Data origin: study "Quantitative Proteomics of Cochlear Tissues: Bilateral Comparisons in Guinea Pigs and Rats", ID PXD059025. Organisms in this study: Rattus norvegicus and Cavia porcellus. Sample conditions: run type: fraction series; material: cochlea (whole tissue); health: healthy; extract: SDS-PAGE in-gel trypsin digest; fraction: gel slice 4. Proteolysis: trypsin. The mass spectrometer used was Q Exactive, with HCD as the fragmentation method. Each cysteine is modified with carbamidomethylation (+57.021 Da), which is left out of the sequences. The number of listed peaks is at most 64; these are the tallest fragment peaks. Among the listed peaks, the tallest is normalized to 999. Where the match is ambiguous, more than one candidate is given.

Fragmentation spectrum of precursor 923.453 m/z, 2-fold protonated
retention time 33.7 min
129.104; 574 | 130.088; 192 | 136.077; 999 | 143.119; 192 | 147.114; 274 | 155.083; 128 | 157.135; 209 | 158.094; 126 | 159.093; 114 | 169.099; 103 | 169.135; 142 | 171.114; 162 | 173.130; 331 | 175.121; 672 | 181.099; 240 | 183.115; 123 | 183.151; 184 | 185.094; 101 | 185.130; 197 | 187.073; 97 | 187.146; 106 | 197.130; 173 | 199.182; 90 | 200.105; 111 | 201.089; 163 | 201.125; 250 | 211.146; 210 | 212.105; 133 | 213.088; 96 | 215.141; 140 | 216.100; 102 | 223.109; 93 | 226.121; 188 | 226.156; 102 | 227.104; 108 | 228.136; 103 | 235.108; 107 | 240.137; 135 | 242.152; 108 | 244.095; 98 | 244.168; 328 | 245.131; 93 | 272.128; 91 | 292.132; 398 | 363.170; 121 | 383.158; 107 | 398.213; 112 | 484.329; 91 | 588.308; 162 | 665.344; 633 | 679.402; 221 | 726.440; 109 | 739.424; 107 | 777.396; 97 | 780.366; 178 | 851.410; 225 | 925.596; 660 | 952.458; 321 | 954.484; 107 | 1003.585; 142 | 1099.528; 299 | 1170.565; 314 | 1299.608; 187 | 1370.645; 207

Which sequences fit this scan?
  ALYQAEAFTADFQQSR (high, 99%)

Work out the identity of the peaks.
imm Y 136.077; a(2) 157.135; y(1)-NH3 158.094; y(1) 175.121; b(2) 185.130; internal AEA 272.128; internal YQA 363.170; y(5) 665.344; y(6) 780.366; y(7) 851.410; y(8) 952.458; y(9) 1099.528; y(10) 1170.565; y(11) 1299.608; y(12) 1370.645

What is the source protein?
Serine protease inhibitor A3N (Serpina3n, P09006, Rattus norvegicus), residues 157 to 172; the same sequence is also encoded elsewhere (other genes: 2).

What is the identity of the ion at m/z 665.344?
The signal at m/z 665.344 is annotated y(5): the last 5 residues (FQQSR), charge 1+.

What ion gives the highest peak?
The ion at m/z 136.077 is imm Y, corresponding to the immonium ion of tyrosine.

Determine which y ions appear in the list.
y1, y5, y6, y7, y8, y9, y10, y11 and y12.